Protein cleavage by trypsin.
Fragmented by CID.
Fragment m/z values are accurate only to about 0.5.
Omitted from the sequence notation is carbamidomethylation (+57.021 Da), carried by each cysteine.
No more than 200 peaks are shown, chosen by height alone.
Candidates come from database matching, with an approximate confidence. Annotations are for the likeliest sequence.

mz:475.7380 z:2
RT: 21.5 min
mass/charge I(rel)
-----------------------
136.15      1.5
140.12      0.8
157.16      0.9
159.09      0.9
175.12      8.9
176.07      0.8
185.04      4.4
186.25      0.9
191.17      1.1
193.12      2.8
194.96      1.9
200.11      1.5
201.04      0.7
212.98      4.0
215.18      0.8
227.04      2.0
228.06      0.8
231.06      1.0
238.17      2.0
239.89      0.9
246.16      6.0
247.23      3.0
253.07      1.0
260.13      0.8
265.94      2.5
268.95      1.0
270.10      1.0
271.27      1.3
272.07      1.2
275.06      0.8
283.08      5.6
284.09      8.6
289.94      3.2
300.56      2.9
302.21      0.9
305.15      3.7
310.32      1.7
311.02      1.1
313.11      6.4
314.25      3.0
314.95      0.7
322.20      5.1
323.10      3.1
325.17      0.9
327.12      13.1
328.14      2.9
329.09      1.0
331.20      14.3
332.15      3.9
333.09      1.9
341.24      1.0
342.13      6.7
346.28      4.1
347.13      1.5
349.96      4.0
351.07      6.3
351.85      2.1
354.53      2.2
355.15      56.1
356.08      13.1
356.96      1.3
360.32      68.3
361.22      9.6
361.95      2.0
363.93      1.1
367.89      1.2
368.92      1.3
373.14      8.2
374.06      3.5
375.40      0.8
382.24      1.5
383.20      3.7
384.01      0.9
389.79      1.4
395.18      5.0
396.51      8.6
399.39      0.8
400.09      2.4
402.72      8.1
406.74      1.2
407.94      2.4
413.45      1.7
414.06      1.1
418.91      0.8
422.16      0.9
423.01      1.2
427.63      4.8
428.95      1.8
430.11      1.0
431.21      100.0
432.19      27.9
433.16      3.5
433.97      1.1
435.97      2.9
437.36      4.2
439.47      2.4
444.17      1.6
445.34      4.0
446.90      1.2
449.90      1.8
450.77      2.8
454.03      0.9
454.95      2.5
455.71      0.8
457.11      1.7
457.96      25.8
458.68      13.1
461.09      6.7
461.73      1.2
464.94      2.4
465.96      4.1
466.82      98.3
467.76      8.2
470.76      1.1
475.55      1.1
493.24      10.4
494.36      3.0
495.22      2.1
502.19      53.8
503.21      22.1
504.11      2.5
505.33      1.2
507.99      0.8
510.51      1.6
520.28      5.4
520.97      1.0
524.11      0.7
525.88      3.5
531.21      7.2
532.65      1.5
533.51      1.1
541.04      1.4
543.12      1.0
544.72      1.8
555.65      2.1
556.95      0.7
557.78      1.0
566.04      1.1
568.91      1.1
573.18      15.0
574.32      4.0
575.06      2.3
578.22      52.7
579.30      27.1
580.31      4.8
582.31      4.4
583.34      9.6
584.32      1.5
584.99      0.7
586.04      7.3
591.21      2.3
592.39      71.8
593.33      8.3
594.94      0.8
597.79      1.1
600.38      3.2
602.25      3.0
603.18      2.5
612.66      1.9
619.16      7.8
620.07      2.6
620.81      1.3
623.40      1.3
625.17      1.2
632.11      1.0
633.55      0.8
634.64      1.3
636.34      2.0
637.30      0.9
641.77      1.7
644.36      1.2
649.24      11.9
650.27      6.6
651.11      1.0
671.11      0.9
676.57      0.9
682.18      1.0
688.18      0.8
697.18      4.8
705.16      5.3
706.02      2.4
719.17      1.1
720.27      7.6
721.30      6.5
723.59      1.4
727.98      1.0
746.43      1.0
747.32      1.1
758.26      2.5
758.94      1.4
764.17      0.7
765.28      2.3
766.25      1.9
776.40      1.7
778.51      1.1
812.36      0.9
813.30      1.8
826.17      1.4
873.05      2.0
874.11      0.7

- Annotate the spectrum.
  175.12 y1
246.16 y2
360.32 y3
431.21 y4
578.22 y5
649.24 y6
720.27 y7
373.14 b4
520.28 b5
591.21 b6
705.16 b7
212.98 b2-H2O
284.09 b3-H2O
355.15 b4-H2O
502.19 b5-H2O
573.18 b6-H2O
758.26 b8-H2O
466.82 parent-H2O(2+)
356.08 b4-H2O iso1
361.22 y3 iso1
432.19 y4 iso1
503.21 b5-H2O iso1
574.32 b6-H2O iso1
650.27 y6 iso1
706.02 b7 iso1

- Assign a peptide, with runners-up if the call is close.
  ETAAFANAR, almost certain, 99%

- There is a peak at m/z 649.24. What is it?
  The peak at m/z 649.24 comes from y6, that is, the last 6 residues (AFANAR), charge 1+.

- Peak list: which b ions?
  b4, b5, b6 and b7.

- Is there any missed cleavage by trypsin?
  Missed cleavages: none.

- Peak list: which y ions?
  y1, y2, y3, y4, y5, y6 and y7.